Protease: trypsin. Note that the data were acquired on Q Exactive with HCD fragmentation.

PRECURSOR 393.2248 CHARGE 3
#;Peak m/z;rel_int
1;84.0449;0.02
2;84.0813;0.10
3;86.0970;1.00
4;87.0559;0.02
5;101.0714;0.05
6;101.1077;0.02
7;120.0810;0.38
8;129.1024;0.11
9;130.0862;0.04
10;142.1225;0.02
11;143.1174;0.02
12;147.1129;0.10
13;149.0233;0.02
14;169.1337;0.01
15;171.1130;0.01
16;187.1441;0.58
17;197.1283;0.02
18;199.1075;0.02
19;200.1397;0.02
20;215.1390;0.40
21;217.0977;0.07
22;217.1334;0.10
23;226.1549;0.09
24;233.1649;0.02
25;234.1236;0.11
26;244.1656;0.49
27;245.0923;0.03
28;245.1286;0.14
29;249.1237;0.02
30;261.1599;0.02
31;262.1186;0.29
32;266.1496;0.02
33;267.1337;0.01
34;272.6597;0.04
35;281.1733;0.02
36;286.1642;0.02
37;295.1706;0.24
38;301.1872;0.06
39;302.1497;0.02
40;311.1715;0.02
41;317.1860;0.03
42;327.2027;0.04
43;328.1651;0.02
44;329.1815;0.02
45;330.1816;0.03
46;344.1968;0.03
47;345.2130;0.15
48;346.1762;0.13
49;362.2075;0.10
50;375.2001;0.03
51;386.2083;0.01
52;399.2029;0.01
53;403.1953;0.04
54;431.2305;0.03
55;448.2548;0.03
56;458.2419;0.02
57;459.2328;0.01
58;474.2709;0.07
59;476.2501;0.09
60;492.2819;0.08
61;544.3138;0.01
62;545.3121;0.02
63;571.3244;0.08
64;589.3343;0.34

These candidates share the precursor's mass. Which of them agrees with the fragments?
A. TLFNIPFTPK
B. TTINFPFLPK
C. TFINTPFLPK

A; TLFNIPFTPK.

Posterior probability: 99%
Assignments: 84.0813 -> Imm-K-NH3; 86.0970 -> Imm-L/I; 87.0559 -> Imm-N; 101.1077 -> Imm-K; 120.0810 -> Imm-F; 129.1024 -> y_1-H2O; 130.0862 -> y_1-NH3; 147.1129 -> y_1; 171.1130 -> internal-TP-CO; 187.1441 -> a_2; 197.1283 -> b_2-H2O; 199.1075 -> internal-TP; 215.1390 -> b_2; 217.1334 -> internal-PF-CO; 226.1549 -> y_2-H2O; 233.1649 -> internal-LF-CO; 234.1236 -> internal-FN-CO; 244.1656 -> y_2; 245.1286 -> internal-PF; 249.1237 -> internal-FT; 261.1599 -> internal-LF; 262.1186 -> internal-FN; 286.1642 -> y_5-H2O 2+; 295.1706 -> y_5 2+; 327.2027 -> y_3-H2O; 328.1651 -> internal-PFT-H2O; 344.1968 -> b_3-H2O; 345.2130 -> y_3; 346.1762 -> internal-PFT; 362.2075 -> b_3; 375.2001 -> internal-LFN; 448.2548 -> a_4; 458.2419 -> b_4-H2O; 474.2709 -> y_4-H2O; 476.2501 -> b_4; 492.2819 -> y_4; 571.3244 -> b_5-H2O; 589.3343 -> b_5